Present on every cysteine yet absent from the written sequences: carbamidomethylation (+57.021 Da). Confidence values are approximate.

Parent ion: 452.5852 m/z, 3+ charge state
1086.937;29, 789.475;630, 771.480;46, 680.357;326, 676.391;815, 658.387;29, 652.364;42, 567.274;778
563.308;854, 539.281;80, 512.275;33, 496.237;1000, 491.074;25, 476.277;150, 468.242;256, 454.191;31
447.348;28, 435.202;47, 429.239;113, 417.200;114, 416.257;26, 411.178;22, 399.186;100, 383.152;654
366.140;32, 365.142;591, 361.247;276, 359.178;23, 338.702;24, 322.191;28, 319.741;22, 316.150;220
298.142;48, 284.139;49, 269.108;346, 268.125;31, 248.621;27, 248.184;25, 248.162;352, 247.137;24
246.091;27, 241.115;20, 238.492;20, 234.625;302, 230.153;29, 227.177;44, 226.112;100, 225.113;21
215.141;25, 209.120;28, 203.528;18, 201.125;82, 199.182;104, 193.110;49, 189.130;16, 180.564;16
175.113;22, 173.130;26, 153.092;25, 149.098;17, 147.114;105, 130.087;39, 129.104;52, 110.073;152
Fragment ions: y1 +K = 147.114, y2 +T = 248.162, y3 +L = 361.247, y4 +D = 476.277, y5 +S = 563.308, y6 +L = 676.391, y6(2+) = 338.702, y7 +L = 789.475, b2 +HM = 269.108, b3 +N = 383.152, b4 +I = 496.237, b4(2+) = 248.621, b5 +A = 567.274, b5(2+) = 284.139, b6 +L = 680.357, y1-H2O = 129.104, y1-NH3 = 130.087, y2-H2O = 230.153, y6-H2O = 658.387, b3-H2O = 365.142, a2 = 241.115, a4 = 468.242, a5 = 539.281, a6 = 652.364, int(LS-CO) = 173.130, int(LL-CO) = 199.182, int(LS) = 201.125, int(LT) = 215.141, int(LL) = 227.177, int(MN) = 246.091, int(LSD-H2O) = 298.142, int(LSD) = 316.150, int(MNI) = 359.178, int(SDLT) = 417.200, int(LLSD) = 429.239, immonium H = 110.073
What it could be:
- HMNIALLSDLTK (99%)
Modifications: none | Molecular formula: C59H102N16O18S | Share of listed intensity explained: 88% | Cleavages seen: 10 of 11 | From protein: Thioredoxin-dependent peroxide reductase, mitochondrial (PRDX3, P30048) | Protein positions: 155-166 | Species: Homo sapiens | Observed mass: 1354.734 Da | Order not shown by the fragments: H1-M2

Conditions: Organism of origin: Homo sapiens. The technique used to fragment the peptides was HCD.